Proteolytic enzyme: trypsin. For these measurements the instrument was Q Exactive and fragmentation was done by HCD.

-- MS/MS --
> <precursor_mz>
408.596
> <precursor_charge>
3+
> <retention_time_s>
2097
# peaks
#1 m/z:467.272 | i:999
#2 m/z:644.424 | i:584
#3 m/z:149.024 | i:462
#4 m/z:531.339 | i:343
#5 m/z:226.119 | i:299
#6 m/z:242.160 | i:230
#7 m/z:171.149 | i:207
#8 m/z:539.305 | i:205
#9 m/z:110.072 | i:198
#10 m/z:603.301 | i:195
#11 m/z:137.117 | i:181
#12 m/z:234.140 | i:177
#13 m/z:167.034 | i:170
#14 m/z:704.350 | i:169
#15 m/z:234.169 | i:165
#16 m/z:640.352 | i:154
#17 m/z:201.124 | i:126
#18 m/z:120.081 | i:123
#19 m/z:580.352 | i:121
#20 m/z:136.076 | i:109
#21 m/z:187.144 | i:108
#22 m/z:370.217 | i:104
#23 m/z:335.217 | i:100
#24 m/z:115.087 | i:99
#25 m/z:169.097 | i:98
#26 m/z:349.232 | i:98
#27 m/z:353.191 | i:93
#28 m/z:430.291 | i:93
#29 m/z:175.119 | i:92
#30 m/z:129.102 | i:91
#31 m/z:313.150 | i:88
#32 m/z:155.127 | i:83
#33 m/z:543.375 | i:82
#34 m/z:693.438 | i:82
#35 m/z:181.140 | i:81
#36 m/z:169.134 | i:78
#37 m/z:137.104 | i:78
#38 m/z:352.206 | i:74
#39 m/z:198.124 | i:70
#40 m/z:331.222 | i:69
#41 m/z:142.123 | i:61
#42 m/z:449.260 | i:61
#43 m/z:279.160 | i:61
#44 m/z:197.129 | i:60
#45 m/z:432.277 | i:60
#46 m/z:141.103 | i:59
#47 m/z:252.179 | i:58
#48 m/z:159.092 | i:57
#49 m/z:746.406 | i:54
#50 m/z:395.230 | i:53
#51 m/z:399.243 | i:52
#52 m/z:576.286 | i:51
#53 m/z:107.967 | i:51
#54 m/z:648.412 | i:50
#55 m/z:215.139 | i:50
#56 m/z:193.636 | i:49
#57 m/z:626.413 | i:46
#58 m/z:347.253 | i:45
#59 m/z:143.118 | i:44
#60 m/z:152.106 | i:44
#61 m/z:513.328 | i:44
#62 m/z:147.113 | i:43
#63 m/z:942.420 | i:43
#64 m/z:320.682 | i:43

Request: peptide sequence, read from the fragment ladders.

The neutral mass of the precursor (m/z 408.596, 3+) is 1222.766 Da.

y series, C-terminal end first, starting from the mass of water plus a proton (19.018):
y1 155.127: +136.109 = K(+8.01)
y2 242.160: +87.033 = S
y3 370.217: +128.057 = Q
y4 467.272: +97.055 = P
y5 580.352: +113.080 = L/I
y6 693.438: +113.086 = L/I
Difference between MH+ and the last y ion: 530.34 = a stretch of undetermined residues

We read the b series from the N-terminus, starting from a proton (1.007):
b ion 234.169: +233.162 = a stretch of undetermined residues
b ion 335.217: +101.048 = T
b ion 432.277: +97.060 = P
b ion 531.339: +99.062 = V
b ion 644.424: +113.085 = L/I

These steps get as far as <gap 233.162>TPVLLPQSK[Label:13C(6)15N(2)], leaving the gaps open. Read L as L or I.

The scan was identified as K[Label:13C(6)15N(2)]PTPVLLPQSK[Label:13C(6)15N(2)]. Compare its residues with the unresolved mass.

233.162 = K[Label:13C(6)15N(2)]P (calculated 233.162)
The whole peptide comes to 1222.762 Da, against 1222.766 measured.

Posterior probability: 99%
Marked peaks:
| m/z | ion |
|---|---|
| 137.12 | y1-18 |
| 155.13 | y1 |
| 169.13 | int. PV-28 |
| 197.13 | int. PV |
| 198.12 | int. PQ-28 |
| 226.12 | int. PQ |
| 234.14 | y4(2+) |
| 234.17 | b2 |
| 242.16 | y2 |
| 313.15 | int. PQS |
| 335.22 | b3 |
| 352.21 | y3-18 |
| 353.19 | y3-17 |
| 370.22 | y3 |
| 395.23 | int. PTPV |
| 432.28 | b4 |
| 449.26 | y4-18 |
| 467.27 | y4 |
| 513.33 | b5-18 |
| 531.34 | b5 |
| 580.35 | y5 |
| 626.41 | b6-18 |
| 644.42 | b6 |
| 648.41 | int. PVLLPQ |
| 693.44 | y6 |